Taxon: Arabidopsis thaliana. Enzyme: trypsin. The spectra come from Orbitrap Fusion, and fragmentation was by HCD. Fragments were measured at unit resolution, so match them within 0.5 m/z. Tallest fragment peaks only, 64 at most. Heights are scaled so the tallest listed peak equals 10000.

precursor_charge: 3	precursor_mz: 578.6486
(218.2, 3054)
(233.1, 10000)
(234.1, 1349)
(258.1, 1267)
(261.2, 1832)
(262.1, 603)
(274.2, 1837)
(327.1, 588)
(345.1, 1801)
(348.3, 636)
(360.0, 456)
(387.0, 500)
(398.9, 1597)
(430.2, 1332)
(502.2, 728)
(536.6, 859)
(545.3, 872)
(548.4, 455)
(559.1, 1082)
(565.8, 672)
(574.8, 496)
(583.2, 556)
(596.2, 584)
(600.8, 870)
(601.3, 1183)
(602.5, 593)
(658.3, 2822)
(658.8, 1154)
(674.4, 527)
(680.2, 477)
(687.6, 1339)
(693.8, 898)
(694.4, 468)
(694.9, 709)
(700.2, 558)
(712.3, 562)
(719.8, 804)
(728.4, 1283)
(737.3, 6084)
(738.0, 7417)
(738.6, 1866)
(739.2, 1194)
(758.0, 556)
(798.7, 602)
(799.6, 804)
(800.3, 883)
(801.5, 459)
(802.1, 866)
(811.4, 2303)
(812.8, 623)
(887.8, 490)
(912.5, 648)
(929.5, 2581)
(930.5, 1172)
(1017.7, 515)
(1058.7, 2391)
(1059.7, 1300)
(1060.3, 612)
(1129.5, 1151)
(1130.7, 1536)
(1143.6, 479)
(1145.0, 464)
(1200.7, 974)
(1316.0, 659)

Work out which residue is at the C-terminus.
Lysine (K).

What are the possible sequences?
LFSADAAEELKEVIAK, 0.99

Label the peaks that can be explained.
218.2,y2
233.1,a2
261.2,b2
348.3,b3
430.2,y4
559.1,y5
601.3,y11++
658.8,y12++
687.6,y6
728.4,y14-H2O++
737.3,y14++
800.3,y7
802.1,y15-H2O++
811.4,y15++
912.5,y8-NH3
929.5,y8
930.5,y8 M+1
1058.7,y9
1059.7,y9 M+1
1129.5,y10
1200.7,y11

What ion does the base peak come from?
The peak at m/z 233.1 is the ion a2, which here means the first 2 residues (LF), charge 1+, minus CO.

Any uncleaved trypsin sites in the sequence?
The chain stayed uncut after K11, which makes 1.

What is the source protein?
Aminopeptidase P2 (APP2, Q8RY11), residues 193 to 208 (shared; other genes: 4).